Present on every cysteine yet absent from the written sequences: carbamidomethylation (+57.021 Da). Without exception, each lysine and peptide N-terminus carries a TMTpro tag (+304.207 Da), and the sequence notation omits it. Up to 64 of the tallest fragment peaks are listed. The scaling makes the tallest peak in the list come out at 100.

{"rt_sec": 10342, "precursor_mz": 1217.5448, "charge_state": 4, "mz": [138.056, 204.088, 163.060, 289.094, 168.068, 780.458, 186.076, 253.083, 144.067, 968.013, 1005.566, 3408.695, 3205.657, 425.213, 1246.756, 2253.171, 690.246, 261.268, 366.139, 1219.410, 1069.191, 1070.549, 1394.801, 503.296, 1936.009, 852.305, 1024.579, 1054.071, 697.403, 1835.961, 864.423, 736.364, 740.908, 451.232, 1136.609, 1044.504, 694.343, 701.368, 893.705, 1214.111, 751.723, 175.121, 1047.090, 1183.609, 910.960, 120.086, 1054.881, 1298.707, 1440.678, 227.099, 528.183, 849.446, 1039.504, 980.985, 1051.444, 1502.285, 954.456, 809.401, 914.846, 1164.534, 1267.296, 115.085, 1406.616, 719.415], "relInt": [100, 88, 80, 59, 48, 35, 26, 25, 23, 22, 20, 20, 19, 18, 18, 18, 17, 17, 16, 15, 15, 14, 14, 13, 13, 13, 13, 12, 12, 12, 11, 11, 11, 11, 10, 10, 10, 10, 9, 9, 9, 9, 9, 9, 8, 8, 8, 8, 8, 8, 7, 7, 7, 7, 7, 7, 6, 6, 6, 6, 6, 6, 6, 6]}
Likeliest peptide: FQISPQLQFSPEEVLGM[Oxidation]VLNYSR with an N-glycan of about 1865 Da, composition not settled, 0.90
Neutral mass: 4866.150 Da
Annotated peaks:
138.06,ox HexNAc fragment
144.07,ox HexNAc fragment
168.07,ox HexNAc-2H2O
175.12,y1
186.08,ox HexNAc-H2O
204.09,ox HexNAc
366.14,ox HexHexNAc
425.21,y3
528.18,ox Hex2HexNAc
780.46,b4
1005.57,b6
1835.96,b13
3205.66,Y1
3408.70,Y2

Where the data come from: Sampled organism(s): Cricetulus griseus. Sample conditions: run type: fraction series; strain: CHO-K1 GS; material: cells; extract: tryptic peptides, high pH reversed-phase fraction; fraction: fraction 4. Protease used: trypsin. Mass spectrometer: timsTOF Pro.